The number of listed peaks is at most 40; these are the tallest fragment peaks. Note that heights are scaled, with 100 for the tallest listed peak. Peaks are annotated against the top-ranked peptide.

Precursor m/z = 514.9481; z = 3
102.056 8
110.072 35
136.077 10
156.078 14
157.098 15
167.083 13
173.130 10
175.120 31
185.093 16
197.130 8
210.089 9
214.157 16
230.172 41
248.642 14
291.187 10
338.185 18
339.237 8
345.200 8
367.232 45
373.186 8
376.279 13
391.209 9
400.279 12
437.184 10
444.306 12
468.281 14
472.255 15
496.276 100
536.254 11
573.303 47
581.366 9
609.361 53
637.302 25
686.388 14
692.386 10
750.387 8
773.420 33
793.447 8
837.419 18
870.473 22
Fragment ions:
* 175.12 = y1 +R
* 437.18 = y3 +M[+15.9949]D
* 536.25 = y4 +V
* 637.30 = y5 +T
* 750.39 = y6 +I
* 837.42 = y7 +S
* 367.23 = b1 +[+229.1629]-H
* 496.28 = b2 +Q[+0.9840]
* 248.64 = b2++
* 609.36 = b3 +L
* 793.45 = b5 +PS
* 373.19 = y3-CH4SO
* 210.09 = y3-H2O++
* 472.26 = y4-CH4SO
* 573.30 = y5-CH4SO
* 686.39 = y6-CH4SO
* 773.42 = y7-CH4SO
* 870.47 = y8-CH4SO
* 345.20 = b4-NH3++
* 339.24 = a1
* 468.28 = a2
* 581.37 = a3
* 157.10 = int(PS-CO)
* 167.08 = int(PS-H2O)
* 185.09 = int(PS)
* 110.07 = imm. H
* 230.17 = whole tag
Likeliest peptide: [+229.1629]-HQ[+0.9840]LPSITVM[+15.9949]DR 0.99
Formula: C63[13C]4H112N17[15N]O21S; Monoisotopic mass: 1541.8075 Da; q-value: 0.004; From protein: Valine--tRNA ligase (valS, B8FVG4); Residues: 292-302; Residues whose order the peaks leave open: M9-D10

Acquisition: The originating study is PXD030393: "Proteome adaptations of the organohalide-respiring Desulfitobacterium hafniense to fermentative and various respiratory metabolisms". Sample from Desulfitobacterium hafniense DCB-2. Sample conditions: strain: DCB-2; material: cells; extract: OFF-Gel peptide fraction; fraction: 04. The sample was digested using trypsin. Fragmentation by HCD; spectra measured on Orbitrap Fusion Lumos.